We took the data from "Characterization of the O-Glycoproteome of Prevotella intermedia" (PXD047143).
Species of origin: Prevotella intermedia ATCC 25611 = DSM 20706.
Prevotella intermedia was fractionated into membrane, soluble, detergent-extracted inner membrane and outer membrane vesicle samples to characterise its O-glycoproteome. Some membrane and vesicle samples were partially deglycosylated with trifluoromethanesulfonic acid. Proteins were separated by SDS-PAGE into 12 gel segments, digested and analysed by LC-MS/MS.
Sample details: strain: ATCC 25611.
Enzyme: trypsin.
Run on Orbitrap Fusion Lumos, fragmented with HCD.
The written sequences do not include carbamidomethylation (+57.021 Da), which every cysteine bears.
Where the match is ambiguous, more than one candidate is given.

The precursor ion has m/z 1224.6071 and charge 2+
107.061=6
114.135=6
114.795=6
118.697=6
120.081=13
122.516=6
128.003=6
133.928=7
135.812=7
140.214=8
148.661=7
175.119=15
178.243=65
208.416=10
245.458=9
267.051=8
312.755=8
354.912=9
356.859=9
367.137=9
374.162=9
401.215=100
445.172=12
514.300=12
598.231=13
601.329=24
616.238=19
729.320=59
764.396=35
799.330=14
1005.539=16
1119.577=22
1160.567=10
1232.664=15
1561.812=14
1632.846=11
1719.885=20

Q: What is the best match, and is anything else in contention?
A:
1) [Gln->pyro-Glu]-QGFEGNLSATDILNQIYSLPER, probability 99%

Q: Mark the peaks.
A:
  401.215 y3+
  729.320 b7+
  764.396 y6+
  601.329 y5+
  1119.577 y9+
  1719.885 y15+
  616.238 b6+
  1005.539 y8+
  1232.664 y10+
  175.119 y1+
  1561.812 y13+
  799.330 b8-NH3+
  120.081 imm(F)
  598.231 b6-H2O+
  445.172 b4+
  514.300 y4+
  1632.846 y14+
  1160.567 y21-NH3++

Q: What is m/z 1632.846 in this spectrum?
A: The m/z 1632.846 peak is y14+, meaning the last 14 residues (ATDILNQIYSLPER), charge 1+.

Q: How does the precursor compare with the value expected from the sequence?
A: Taking 1224.6057 as the calculated m/z, the error equals +1.1 ppm.